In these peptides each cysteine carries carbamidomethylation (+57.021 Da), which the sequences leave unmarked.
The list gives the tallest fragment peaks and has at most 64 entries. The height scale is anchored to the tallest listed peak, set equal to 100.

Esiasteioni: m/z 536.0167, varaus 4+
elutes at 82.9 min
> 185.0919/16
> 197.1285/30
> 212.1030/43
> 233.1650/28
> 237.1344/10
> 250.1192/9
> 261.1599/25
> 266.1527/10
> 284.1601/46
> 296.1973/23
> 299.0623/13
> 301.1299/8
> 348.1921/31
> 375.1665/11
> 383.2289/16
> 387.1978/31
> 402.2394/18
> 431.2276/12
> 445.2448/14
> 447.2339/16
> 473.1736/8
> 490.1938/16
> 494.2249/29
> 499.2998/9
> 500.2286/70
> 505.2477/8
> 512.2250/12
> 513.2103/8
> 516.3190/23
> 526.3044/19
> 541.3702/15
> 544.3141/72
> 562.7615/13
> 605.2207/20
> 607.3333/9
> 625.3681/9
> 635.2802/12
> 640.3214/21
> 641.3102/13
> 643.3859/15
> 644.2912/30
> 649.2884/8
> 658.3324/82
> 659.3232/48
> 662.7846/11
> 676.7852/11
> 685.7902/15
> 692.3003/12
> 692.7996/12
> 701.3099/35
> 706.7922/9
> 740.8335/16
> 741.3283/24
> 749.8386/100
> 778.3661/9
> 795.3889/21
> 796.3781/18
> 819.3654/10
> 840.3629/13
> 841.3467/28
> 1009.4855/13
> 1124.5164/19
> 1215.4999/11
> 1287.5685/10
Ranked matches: {"FLSPVVPNYDN(deam)VHPNYHK": "80%", "FLSPVVPNYDNVHPN(deam)YHK": "15%"}
Protein: Eukaryotic translation initiation factor 3 subunit L (EIF3L, Q9Y262)
Protein positions: 420-437
Fragment matches (top candidate): 447.2339 -> y3 | 658.3324 -> y5 | 795.3889 -> y6 | 1009.4855 -> y8 | 505.2477 -> y8++ | 1124.5164 -> y9 | 562.7615 -> y9++ | 1287.5685 -> y10 | 644.2912 -> y10++ | 701.3099 -> y11++ | 749.8386 -> y12++ | 500.2286 -> y12+++ | 261.1599 -> b2 | 348.1921 -> b3 | 445.2448 -> b4 | 544.3141 -> b5 | 643.3859 -> b6 | 641.3102 -> y5-NH3 | 778.3661 -> y6-NH3 | 635.2802 -> y10-H2O++ | 692.3003 -> y11-H2O++ | 692.7996 -> y11-NH3++ | 740.8335 -> y12-H2O++ | 741.3283 -> y12-NH3++ | 526.3044 -> b5-H2O | 625.3681 -> b6-H2O | 233.1650 -> a2 | 516.3190 -> a5 | 185.0919 -> internal SP | 197.1285 -> internal PV | 212.1030 -> internal PN | 237.1344 -> internal VH | 284.1601 -> internal SPV | 296.1973 -> internal PVV | 301.1299 -> internal YH | 375.1665 -> internal PNY | 383.2289 -> internal SPVV | 490.1938 -> internal PNYD | 512.2250 -> internal HPNY | 605.2207 -> internal PNYDN(deam)

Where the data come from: Sample from Homo sapiens. The sample: run type: fraction series; material: cell lysate tryptic digest; method: 2D SCX-RP UHPLC-MS/MS, long gradients; fraction: SCX 500 mM salt step. The protease here was trypsin. The method of fragmentation was HCD.